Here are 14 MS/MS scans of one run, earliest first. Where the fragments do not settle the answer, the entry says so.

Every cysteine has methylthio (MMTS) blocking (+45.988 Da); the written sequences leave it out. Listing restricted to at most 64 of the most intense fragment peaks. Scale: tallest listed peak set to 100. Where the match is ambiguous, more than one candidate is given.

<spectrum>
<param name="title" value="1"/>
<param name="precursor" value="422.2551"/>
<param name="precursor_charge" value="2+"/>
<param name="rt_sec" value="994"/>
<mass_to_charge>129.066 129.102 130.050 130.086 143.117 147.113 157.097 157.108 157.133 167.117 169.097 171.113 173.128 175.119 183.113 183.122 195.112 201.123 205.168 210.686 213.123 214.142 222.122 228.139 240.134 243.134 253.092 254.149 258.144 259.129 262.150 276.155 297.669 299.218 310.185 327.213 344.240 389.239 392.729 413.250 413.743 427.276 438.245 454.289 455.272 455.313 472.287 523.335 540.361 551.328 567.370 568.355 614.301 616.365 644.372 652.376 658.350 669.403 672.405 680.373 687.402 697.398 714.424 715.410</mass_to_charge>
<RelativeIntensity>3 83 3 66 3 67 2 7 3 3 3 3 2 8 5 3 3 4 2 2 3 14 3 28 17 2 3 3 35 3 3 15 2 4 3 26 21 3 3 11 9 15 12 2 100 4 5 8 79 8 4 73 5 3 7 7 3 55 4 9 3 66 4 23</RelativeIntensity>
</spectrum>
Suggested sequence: RAVQLEK, 90%
Precursor mass error: -2.1 ppm
Annotation: 455.272 b4, 129.102 y1-H2O, 540.361 a5, 568.355 b5, 147.113 y1, 130.086 y1-NH3, 697.398 b6, 669.403 a6, 258.144 y2-H2O, 228.139 b4++, 327.213 b3, 276.155 y2, 427.276 a4, 438.245 b4-NH3, 413.250 parent-H2O++, 680.373 b6-NH3, 413.743 parent-NH3++, 551.328 b5-NH3, 299.218 a3, 389.239 y3, 259.129 y2-NH3, 143.117 internal AV-CO, 687.402 y6, 171.113 internal AV, 616.365 y5, 310.185 b3-NH3, 243.134 internal LE

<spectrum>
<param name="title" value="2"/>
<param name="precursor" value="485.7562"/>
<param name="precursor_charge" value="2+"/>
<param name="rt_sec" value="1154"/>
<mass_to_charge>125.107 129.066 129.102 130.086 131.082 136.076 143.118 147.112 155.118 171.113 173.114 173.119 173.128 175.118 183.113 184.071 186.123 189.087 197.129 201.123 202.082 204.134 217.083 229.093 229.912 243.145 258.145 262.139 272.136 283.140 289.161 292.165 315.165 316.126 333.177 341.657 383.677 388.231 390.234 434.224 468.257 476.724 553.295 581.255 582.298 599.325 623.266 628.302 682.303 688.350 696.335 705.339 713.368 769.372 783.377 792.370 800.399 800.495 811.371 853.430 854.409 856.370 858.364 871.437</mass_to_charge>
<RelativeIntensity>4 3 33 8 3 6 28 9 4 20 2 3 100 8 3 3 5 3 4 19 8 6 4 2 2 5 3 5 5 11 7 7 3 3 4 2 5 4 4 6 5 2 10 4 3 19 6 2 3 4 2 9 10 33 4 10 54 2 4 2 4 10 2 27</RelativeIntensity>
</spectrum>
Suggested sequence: VASNNPVNR, 99%
Precursor mass error: -1.4 ppm
Annotation: 800.399 y7, 143.118 a2, 871.437 y8, 171.113 b2, 599.325 y5, 713.368 y6, 175.118 y1, 289.161 y2, 468.257 y4-NH3, 243.145 y4++, 272.136 y2-NH3, 783.377 y7-NH3, 854.409 y8-NH3, 388.231 y3, 582.298 y5-NH3, 258.145 b3, 316.126 internal SNN, 696.335 y6-NH3, 853.430 y8-H2O

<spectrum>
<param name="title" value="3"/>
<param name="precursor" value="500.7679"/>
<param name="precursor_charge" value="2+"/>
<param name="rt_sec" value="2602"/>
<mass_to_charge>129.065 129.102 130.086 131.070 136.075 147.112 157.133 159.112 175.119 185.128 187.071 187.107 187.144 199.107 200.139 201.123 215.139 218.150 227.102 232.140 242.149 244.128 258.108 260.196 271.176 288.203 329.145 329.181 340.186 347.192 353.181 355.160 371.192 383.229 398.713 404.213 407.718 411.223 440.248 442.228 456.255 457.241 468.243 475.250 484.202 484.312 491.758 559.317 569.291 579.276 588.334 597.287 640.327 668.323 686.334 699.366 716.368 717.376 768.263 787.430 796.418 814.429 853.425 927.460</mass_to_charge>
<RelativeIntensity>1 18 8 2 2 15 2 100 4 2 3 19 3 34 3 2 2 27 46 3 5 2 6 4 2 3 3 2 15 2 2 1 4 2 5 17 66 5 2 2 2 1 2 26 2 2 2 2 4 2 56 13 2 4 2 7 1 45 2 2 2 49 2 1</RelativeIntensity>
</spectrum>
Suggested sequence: SVPELAGEAK, 99%
Precursor mass error: -2.4 ppm
Annotation: 159.112 a2, 407.718 y8++, 588.334 y6, 814.429 y8, 227.102 internal PE, 717.376 y7, 199.107 internal PE-CO, 218.150 y2, 475.250 y5, 187.107 b2, 129.102 y1-H2O, 404.213 y4, 340.186 internal PEL, 147.112 y1, 597.287 internal PELAGE, 130.086 y1-NH3, 699.366 y7-H2O, 258.108 internal AGE, 411.223 internal PELA, 398.713 y8-H2O++, 242.149 internal LAG, 371.192 internal ELAG, 200.139 y2-H2O, 329.145 internal AGEA, 187.071 internal GE, 347.192 y3, 796.418 y8-H2O, 468.243 internal PELAG, 329.181 y3-H2O, 185.128 internal LA, 157.133 internal LA-CO, 491.758 parent-H2O++, 201.123 y2-NH3, 129.065 internal AG, 457.241 y5-H2O

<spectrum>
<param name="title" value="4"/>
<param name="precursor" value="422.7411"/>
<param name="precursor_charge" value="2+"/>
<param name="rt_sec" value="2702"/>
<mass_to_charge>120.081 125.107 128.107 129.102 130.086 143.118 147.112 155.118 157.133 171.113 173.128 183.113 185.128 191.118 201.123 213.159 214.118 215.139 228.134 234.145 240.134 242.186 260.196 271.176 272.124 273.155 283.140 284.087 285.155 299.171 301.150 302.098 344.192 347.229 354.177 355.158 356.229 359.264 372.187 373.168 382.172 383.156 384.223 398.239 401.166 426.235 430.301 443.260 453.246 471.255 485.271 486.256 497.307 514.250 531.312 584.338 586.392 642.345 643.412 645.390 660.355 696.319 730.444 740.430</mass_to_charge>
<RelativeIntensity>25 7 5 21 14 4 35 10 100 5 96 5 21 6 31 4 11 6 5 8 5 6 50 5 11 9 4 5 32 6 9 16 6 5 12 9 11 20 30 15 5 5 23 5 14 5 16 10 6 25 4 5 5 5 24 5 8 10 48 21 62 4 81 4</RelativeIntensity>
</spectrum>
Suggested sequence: ALEGDVIK, 85%
Precursor mass error: -3.0 ppm
Annotation: 157.133 a2, 660.355 y6, 260.196 y2, 147.112 y1, 531.312 y5, 129.102 y1-H2O, 185.128 b2, 359.264 y3, 302.098 internal EGD, 401.166 internal EGDV, 130.086 y1-NH3, 272.124 internal GDV, 642.345 y6-H2O, 242.186 y2-H2O, 284.087 internal EGD-H2O
Apparently also in the isolation window: LSGGVAVIK, charge 2, m/z 422.27; its peaks: 201.123 b2, 430.301 y4, 485.271 b6, 584.338 b7, 586.392 y6, 643.412 y7, 730.444 y8

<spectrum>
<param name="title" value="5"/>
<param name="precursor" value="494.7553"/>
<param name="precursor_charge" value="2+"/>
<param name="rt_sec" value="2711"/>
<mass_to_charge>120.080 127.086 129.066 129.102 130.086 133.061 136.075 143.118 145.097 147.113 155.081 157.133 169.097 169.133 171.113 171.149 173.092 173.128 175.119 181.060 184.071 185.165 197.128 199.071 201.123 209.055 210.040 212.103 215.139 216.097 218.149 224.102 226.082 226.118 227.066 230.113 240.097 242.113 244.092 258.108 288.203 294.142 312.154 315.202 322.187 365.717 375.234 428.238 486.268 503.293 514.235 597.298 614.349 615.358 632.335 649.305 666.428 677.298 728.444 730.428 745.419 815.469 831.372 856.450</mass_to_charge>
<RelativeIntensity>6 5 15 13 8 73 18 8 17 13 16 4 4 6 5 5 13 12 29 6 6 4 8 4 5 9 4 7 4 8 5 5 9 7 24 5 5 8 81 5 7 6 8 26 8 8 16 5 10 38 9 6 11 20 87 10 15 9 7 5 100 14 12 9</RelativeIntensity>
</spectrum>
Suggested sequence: DQIEQSLR, 98%
Precursor mass error: -2.5 ppm; Taxon: Marchantia polymorpha
Annotation: 745.419 y6, 632.335 y5, 244.092 b2, 503.293 y4, 175.119 y1, 227.066 b2-NH3, 375.234 y3, 173.128 internal SL-CO, 486.268 y4-NH3, 226.082 b2-H2O, 856.450 y7-NH3, 216.097 a2, 288.203 y2, 230.113 internal EQ-CO, 201.123 internal SL, 258.108 internal EQ, 428.238 y7-H2O++, 240.097 internal EQ-H2O

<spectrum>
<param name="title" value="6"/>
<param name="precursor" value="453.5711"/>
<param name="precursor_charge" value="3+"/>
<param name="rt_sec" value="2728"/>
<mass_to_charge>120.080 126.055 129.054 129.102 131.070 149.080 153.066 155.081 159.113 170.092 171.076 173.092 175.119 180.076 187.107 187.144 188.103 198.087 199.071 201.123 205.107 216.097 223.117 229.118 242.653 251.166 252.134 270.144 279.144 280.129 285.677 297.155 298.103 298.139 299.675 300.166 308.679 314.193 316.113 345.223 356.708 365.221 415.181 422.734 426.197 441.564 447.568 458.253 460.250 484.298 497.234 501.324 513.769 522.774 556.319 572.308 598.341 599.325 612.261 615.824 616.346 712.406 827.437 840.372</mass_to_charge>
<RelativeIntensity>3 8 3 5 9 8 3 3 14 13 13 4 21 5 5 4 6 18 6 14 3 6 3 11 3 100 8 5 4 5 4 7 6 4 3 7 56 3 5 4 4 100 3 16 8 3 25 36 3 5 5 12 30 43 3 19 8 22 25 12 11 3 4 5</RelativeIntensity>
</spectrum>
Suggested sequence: not identified

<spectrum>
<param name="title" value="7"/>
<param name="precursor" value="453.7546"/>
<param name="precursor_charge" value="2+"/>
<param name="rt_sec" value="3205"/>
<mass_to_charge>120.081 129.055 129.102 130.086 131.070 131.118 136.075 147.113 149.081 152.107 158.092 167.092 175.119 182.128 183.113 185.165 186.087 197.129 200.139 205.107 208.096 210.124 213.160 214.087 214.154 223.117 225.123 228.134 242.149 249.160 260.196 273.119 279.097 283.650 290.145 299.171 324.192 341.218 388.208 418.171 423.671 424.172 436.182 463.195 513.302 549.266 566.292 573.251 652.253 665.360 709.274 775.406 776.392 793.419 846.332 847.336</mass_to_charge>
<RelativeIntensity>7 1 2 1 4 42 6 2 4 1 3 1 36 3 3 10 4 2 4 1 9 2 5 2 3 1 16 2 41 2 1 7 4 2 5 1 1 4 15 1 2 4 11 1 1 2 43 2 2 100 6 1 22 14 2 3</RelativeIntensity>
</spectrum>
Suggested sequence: LQVIYDR, 85%
Precursor mass error: -2.7 ppm; Taxon: Marchantia polymorpha
Annotation: 665.360 y5, 566.292 y4, 242.149 b2, 175.119 y1, 776.392 y6-NH3, 225.123 b2-NH3, 388.208 y6-H2O++, 793.419 y6, 436.182 y3-NH3, 185.165 internal VI-CO, 273.119 y2-NH3, 136.075 imm. Y, 213.160 internal VI, 290.145 y2, 200.139 internal QV-CO, 341.218 b3, 279.097 internal YD, 158.092 y1-NH3, 214.154 a2, 283.650 y4++, 549.266 y4-NH3, 228.134 internal QV, 775.406 y6-H2O, 324.192 b3-NH3

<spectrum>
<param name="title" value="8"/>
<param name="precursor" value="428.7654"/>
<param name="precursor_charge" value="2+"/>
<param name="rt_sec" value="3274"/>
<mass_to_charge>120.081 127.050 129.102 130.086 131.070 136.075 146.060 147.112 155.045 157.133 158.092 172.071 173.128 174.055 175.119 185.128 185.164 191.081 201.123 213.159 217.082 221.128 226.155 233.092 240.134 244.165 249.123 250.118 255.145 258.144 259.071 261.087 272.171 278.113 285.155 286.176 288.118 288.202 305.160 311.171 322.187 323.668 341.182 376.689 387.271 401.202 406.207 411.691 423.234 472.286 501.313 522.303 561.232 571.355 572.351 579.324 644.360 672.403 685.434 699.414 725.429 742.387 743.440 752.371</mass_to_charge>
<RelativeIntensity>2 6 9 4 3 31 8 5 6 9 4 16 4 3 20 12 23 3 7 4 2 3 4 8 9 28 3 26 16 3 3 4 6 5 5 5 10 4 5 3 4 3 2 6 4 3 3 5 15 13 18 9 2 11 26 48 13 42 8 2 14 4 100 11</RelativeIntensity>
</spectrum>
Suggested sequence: not identified

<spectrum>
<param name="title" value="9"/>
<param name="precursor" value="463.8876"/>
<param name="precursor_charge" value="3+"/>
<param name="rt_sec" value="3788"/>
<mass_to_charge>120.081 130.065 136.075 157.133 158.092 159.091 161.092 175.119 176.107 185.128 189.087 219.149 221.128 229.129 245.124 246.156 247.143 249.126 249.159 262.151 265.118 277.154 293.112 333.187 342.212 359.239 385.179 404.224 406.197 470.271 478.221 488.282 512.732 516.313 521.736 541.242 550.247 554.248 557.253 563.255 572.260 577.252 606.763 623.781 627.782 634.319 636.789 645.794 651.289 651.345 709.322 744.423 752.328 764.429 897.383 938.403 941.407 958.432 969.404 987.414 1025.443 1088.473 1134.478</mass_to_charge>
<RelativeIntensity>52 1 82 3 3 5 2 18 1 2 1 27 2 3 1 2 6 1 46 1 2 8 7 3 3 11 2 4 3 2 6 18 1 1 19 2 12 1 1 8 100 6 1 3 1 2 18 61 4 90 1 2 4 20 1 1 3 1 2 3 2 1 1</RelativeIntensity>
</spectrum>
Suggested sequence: none found

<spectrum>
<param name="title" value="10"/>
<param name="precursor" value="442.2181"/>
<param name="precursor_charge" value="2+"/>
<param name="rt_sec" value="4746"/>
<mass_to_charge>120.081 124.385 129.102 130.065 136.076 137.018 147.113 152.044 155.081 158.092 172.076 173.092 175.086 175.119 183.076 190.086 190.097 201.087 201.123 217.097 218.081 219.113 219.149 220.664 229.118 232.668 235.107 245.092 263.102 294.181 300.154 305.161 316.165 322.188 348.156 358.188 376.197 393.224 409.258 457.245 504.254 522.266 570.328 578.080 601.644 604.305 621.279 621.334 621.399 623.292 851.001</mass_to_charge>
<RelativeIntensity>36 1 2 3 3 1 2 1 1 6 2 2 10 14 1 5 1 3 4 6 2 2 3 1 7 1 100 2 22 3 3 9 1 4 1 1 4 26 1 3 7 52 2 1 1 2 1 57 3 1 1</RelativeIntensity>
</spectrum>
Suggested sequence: DFVEAFR, 90%
Precursor mass error: -2.2 ppm
Annotation: 235.107 a2, 621.334 y5, 522.266 y4, 120.081 imm. F, 393.224 y3, 263.102 b2, 175.119 y1, 305.161 y2-NH3, 229.118 internal VE, 504.254 y4-H2O, 158.092 y1-NH3, 322.188 y2, 201.123 internal VE-CO, 376.197 y3-NH3, 300.154 internal VEA, 201.087 internal EA, 219.113 internal AF, 245.092 b2-H2O, 173.092 internal EA-CO, 604.305 y5-NH3, 183.076 internal EA-H2O, 348.156 internal EAF

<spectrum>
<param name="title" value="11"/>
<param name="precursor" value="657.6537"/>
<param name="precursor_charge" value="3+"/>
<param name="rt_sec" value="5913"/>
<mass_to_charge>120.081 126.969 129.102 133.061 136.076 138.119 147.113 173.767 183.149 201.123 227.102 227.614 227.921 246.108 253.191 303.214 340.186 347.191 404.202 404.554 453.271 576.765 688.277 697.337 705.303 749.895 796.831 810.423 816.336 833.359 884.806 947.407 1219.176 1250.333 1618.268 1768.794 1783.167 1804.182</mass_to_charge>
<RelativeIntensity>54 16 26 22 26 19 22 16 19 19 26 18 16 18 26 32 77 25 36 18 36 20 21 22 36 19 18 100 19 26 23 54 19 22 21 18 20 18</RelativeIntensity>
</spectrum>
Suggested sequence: LPEIIEDITNQNDEAEK, 99%
Precursor mass error: -4.4 ppm; Taxon: Marchantia polymorpha
Annotation: 810.423 b7, 340.186 b3, 947.407 y8, 453.271 b4, 705.303 y6, 833.359 y7, 129.102 y1-H2O, 227.102 internal PE, 347.191 y3, 697.337 internal PEIIED, 147.113 y1, 688.277 y6-NH3, 816.336 y7-NH3, 183.149 a2

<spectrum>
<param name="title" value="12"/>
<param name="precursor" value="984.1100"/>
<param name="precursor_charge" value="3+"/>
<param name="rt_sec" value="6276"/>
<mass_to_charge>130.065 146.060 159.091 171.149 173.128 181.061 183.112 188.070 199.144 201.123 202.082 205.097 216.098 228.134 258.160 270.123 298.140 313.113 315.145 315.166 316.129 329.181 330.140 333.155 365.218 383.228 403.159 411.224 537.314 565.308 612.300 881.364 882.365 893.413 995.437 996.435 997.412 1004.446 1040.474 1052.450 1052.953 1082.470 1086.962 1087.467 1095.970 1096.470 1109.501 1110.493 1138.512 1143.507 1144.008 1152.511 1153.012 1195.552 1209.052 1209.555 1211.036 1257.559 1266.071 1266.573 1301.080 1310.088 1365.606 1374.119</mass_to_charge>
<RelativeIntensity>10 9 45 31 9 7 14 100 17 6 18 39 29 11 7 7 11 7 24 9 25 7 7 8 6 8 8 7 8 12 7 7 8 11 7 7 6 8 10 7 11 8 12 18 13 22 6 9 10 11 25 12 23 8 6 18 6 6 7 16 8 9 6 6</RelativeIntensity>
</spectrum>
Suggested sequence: not identified

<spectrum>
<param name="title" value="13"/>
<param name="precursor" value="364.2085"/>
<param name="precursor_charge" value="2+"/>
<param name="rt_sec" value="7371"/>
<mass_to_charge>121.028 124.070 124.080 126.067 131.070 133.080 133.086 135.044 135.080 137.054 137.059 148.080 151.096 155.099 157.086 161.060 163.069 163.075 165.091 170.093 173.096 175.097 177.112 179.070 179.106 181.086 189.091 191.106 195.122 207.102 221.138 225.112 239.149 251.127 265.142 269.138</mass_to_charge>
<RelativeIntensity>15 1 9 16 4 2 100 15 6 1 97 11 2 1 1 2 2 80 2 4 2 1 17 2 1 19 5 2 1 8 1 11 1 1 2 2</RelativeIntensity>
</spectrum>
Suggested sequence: no reliable match

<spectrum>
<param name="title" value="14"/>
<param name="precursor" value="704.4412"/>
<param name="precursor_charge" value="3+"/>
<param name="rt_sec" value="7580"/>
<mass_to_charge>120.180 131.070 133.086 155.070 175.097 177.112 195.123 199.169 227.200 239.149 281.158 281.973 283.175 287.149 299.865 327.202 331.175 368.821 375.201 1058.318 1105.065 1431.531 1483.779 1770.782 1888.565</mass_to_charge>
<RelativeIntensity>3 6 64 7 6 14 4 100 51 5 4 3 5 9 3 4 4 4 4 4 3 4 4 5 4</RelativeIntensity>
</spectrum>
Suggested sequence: no confident match

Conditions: Sample source (organism): Marchantia polymorpha. Enzyme: trypsin. Measured on Orbitrap Exploris 480 (HCD).